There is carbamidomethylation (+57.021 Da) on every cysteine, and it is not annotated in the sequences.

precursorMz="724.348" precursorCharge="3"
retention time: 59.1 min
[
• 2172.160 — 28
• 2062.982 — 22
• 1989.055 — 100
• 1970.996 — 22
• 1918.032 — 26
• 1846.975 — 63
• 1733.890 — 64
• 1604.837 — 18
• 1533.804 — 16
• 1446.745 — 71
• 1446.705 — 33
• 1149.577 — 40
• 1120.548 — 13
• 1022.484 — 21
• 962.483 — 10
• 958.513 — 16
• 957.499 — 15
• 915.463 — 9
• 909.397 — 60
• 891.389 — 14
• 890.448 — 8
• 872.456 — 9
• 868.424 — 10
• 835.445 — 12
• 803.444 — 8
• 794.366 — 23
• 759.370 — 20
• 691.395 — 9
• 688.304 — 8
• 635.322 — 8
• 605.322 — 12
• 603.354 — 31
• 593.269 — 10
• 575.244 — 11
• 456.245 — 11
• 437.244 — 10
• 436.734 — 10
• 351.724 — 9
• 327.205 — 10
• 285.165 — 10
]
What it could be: {"LMNEAISINYIDETEYPR": 0.90}
Modifications: none
Molecular formula: C95H147N23O33S
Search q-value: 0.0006
Residues whose order the peaks leave open: L1-S7, E13-R18
Matched peaks:
ion	m/z
y6	794.37
y7 +D	909.40
y8 +I	1022.48
y9++ +Y	593.27
b7	759.37
b8 +I	872.46
b10 +NY	1149.58
y7-H2O	891.39

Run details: Digestion of the proteins employed trypsin. The data come from timsTOF Pro.